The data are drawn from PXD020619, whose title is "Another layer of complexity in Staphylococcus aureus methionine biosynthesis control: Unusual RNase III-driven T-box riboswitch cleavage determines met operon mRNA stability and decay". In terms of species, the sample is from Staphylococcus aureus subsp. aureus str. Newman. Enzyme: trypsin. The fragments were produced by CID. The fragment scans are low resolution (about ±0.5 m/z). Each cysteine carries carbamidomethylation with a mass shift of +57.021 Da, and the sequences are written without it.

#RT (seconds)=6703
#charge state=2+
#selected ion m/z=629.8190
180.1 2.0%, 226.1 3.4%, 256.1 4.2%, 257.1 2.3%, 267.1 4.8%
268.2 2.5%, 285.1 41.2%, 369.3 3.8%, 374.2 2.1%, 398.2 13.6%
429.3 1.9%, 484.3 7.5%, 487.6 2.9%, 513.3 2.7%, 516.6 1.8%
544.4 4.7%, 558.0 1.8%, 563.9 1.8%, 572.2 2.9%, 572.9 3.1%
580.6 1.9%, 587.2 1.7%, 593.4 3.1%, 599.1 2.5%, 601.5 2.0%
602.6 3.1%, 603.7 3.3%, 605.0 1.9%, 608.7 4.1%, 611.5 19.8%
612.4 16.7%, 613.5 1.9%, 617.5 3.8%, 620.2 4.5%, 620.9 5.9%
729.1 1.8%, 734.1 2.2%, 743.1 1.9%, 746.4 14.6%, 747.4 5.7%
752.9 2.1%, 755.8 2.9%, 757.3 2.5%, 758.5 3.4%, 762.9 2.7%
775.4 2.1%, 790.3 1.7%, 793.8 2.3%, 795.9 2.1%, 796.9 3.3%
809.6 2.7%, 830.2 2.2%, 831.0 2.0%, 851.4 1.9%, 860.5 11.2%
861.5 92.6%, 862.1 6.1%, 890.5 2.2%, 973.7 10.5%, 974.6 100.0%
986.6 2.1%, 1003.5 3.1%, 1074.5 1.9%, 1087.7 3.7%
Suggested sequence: NGLIDDFDIAR[+10.0083] - near certain, 99%
Modifications: a heavy SILAC label on R11
Molecular formula: C48[13C]6H85N11[15N]4O19
Precursor neutral mass: 1257.623 Da
Residues the ladder does not order: D6-F7
Peak identities: [(256.1, "y2"), (369.3, "y3"), (484.3, "y4"), (746.4, "y6"), (861.5, "y7"), (974.6, "y8"), (1087.7, "y9"), (544.4, "y9++"), (572.9, "y10++"), (285.1, "b3"), (398.2, "b4"), (513.3, "b5"), (775.4, "b7"), (890.5, "b8"), (1003.5, "b9"), (1074.5, "b10"), (267.1, "b3-H2O"), (611.5, "b6-NH3"), (757.3, "b7-H2O"), (758.5, "b7-NH3"), (986.6, "b9-NH3"), (620.9, "parent-H2O++")]